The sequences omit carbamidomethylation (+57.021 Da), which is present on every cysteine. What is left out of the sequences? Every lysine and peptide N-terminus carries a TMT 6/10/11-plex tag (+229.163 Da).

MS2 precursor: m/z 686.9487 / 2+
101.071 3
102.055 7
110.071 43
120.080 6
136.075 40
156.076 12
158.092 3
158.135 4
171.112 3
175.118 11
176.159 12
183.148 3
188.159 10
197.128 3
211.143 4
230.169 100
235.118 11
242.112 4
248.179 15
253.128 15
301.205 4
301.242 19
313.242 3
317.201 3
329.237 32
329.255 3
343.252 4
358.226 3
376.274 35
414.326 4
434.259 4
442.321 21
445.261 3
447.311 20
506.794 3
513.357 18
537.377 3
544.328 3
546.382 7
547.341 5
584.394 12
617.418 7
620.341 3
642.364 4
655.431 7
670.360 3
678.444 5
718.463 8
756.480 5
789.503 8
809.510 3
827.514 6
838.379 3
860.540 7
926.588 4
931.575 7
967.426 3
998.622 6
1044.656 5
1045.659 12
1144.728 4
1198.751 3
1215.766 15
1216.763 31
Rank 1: VLAAATAVAK
Conf.: high, 99%
Modified residues: only the fixed ones; Molecular formula: C57[13C]8H115N13[15N]2O16; Intensity explained: 50%; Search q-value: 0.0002; Precursor neutral mass: 1371.883 Da; Residues the ladder does not order: none
Ion assignments: 230.169: tag ion; 301.242: a1; 329.237: b1; 376.274: y1; 414.326: a2; 442.321: b2; 447.311: y2; 513.357: b3; 546.382: y3; 584.394: b4; 617.418: y4; 655.431: b5; 718.463: y5; 756.480: b6; 789.503: y6; 809.510: b7-H2O; 827.514: b7; 860.540: y7; 926.588: b8; 931.575: y8; 1044.656: y9

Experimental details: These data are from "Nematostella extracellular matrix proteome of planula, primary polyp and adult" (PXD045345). This one is from Nematostella vectensis. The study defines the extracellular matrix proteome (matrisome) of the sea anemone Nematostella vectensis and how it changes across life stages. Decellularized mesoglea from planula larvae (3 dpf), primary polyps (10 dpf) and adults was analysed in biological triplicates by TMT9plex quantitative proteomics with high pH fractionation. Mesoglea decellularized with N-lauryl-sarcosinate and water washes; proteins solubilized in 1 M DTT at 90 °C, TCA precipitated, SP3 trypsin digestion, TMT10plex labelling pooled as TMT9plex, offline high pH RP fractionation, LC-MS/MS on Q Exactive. Conditions of this sample: material: decellularized mesoglea (extracellular matrix). Digestion enzyme: trypsin. What were the spectra measured on? Q Exactive.